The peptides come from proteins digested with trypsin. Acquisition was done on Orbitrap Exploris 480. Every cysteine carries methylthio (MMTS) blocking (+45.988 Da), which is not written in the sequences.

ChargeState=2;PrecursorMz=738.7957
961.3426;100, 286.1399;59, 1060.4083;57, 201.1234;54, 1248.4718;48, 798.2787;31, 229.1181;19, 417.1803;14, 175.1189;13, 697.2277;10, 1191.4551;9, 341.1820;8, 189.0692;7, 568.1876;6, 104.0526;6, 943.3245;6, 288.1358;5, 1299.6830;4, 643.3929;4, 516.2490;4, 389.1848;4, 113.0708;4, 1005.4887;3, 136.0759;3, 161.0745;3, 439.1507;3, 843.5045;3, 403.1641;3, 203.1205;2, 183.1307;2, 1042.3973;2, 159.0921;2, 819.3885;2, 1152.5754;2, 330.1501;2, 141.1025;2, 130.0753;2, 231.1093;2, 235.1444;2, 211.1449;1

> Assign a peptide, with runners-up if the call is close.
* DIGMVYTEQ[Deamidated]CDR, secure, 99%

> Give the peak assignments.
y7 (961.3426) | b3 (286.1399) | y8 (1060.4083) | a2 (201.1234) | y10 (1248.4718) | y6 (798.2787) | b2 (229.1181) | b4 (417.1803) | y1 (175.1189) | y5 (697.2277) | y9 (1191.4551) | internal-GM (189.0692) | y4 (568.1876) | immonium M (104.0526) | y7-H2O (943.3245) | internal-GMV (288.1358) | b5 (516.2490) | a4 (389.1848) | immonium Y (136.0759) | internal-GM-CO (161.0745) | y8-H2O (1042.3973)